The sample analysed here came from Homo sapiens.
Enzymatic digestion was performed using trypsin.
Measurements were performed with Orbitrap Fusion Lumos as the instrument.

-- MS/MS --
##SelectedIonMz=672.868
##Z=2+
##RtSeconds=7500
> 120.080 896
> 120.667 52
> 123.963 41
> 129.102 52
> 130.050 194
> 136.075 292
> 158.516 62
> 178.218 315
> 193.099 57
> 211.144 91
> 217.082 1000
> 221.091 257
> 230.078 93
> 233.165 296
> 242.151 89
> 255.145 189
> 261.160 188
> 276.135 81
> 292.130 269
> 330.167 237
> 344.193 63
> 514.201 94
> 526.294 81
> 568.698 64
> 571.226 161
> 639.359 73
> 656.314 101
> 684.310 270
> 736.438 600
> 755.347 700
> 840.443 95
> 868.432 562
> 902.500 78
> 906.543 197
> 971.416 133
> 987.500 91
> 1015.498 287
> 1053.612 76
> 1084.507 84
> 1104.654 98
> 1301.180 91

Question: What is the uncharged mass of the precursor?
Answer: That works out to 1343.721 Da: (m/z − 1.00728) × 2.

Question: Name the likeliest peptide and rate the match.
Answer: {"YGAFGLPITVAHV": "99%"}

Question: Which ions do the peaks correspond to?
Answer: 120.080 [immonium F]; 136.075 [immonium Y]; 193.099 [a_2+]; 221.091 [b_2+]; 255.145 [y_2+]; 276.135 [internal GAF]; 292.130 [b_3+]; 526.294 [y_5+]; 736.438 [y_7+]; 906.543 [y_9+]; 1053.612 [y_10+]

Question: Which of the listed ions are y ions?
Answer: y2, y5, y7, y9 and y10.